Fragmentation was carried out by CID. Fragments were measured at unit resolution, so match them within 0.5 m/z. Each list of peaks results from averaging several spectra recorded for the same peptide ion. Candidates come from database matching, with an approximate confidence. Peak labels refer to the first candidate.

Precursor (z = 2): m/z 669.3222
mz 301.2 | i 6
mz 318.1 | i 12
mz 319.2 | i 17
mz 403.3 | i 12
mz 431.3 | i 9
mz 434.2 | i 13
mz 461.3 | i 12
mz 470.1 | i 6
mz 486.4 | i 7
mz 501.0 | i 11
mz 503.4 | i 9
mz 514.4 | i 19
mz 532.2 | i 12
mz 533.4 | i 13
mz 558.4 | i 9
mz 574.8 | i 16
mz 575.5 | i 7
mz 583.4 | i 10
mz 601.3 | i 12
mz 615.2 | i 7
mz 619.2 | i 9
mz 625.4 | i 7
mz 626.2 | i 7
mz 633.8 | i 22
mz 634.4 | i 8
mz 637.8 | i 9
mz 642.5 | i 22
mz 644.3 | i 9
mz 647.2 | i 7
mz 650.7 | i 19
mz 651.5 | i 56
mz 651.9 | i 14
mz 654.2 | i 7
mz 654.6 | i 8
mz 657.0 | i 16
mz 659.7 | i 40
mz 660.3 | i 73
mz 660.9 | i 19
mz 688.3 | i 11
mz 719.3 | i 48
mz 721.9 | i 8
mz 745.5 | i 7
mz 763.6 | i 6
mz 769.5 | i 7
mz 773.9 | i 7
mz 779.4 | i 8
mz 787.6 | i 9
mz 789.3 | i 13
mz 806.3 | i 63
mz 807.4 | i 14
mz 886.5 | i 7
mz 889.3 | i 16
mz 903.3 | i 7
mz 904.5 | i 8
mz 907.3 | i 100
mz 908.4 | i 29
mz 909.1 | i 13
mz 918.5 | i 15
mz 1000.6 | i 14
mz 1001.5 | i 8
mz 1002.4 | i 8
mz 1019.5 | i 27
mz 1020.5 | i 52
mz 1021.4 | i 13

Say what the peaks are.
  318.1 b(3)
  319.2 y(2)
  403.3 a(4)
  431.3 b(4)
  434.2 y(3)
  514.4 b(5)-H2O
  532.2 b(5)
  533.4 y(4)
  601.3 b(6)-H2O
  644.3 y(5)-H2O
  660.3 precursor-H2O²⁺
  719.3 y(6)
  806.3 y(7)
  807.4 y(7) 13C
  886.5 b(9)-H2O
  904.5 b(9)
  907.3 y(8)
  908.4 y(8) 13C
  1019.5 b(10)
  1020.5 y(9)
  1021.4 y(9) 13C

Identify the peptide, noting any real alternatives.
  FGILTSGEVDYH	confident, 99%